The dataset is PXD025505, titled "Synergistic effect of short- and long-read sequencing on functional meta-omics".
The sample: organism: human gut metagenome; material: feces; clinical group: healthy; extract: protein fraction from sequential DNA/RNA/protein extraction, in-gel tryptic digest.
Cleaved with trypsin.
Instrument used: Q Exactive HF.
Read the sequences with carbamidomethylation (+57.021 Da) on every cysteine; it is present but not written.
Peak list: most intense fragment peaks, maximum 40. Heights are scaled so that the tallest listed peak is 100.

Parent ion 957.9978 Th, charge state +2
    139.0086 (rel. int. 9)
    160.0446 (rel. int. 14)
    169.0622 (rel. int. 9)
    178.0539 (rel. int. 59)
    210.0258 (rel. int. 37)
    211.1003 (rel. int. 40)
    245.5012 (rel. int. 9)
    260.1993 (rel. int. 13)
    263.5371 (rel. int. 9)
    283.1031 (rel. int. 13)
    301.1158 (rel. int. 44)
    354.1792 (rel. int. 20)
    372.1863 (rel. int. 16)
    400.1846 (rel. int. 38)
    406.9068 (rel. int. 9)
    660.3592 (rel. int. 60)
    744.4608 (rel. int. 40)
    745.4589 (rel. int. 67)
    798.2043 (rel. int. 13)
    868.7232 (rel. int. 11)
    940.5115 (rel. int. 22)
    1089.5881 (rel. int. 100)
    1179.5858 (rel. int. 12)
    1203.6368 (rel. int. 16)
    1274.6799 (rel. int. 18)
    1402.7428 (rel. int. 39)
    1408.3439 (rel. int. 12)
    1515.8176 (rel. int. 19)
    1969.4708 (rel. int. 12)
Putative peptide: EGNVIQANPGFKPSSEIK [90%]
Mods: none | Elemental formula: C84H135N23O28 | Mass error: -1.9 ppm | Backbone bonds with an ion: 8 of 17 | Measured neutral mass: 1913.981 Da
Fragment assignments: b2-H2O (169.0622) | y2 (260.1993) | b3-H2O (283.1031) | b3 (301.1158) | b4 (400.1846) | y6 (660.3592) | y10 (1089.5881) | y11 (1203.6368) | y12 (1274.6799) | y13 (1402.7428) | y14 (1515.8176)